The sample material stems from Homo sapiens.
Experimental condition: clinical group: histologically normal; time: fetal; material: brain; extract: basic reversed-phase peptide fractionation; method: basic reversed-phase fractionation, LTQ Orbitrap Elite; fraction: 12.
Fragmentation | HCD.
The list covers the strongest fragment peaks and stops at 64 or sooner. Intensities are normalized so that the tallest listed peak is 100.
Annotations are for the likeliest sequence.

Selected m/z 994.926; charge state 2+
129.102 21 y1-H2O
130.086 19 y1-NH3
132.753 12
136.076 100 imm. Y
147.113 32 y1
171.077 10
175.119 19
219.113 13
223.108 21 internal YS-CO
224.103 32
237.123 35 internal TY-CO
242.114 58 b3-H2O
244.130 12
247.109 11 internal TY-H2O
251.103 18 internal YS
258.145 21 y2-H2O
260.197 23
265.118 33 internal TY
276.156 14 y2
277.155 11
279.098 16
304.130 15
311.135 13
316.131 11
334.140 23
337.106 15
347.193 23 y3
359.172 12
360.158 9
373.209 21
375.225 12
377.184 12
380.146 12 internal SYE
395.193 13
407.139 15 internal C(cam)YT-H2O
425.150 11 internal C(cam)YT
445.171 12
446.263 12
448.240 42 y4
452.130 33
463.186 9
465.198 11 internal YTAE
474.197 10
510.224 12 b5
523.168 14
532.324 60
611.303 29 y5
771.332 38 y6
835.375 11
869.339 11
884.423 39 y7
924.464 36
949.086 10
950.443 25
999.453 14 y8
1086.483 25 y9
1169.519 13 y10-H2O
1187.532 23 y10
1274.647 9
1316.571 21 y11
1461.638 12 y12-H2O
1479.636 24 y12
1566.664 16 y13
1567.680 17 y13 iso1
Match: ASTYSYETSDLC(cam)YTAEK
P(correct): 0.99
Formula: C85H125N19O34S
Calculated mass: 1987.8357 Da
Backbone bonds with an ion: 13 of 16
Organism: Homo sapiens